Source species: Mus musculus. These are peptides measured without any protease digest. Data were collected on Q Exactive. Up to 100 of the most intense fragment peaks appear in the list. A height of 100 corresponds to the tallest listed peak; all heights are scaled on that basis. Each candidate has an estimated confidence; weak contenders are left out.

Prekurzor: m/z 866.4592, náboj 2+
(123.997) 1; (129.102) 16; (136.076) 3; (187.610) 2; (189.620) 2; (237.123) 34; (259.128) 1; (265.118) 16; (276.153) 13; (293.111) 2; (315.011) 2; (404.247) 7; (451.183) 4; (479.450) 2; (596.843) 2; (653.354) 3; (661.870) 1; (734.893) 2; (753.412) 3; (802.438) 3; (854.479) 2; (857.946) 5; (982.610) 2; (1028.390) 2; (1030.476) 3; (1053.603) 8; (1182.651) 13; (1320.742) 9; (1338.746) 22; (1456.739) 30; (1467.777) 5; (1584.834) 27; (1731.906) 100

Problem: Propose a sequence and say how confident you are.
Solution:
1. TYEGVEAKRFFKKE [almost certain]

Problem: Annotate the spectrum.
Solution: imm(Y) = 136.076; a2 = 237.123; y2-NH3 = 259.128; b2 = 265.118; y2 = 276.153; int(YE) = 293.111; y3 = 404.247; b4 = 451.183; y6 = 854.479; p-NH3²⁺ = 857.946; y8 = 1053.603; y9 = 1182.651; y11-H2O = 1320.742; y11 = 1338.746; b12 = 1456.739; y12 = 1467.777; b13 = 1584.834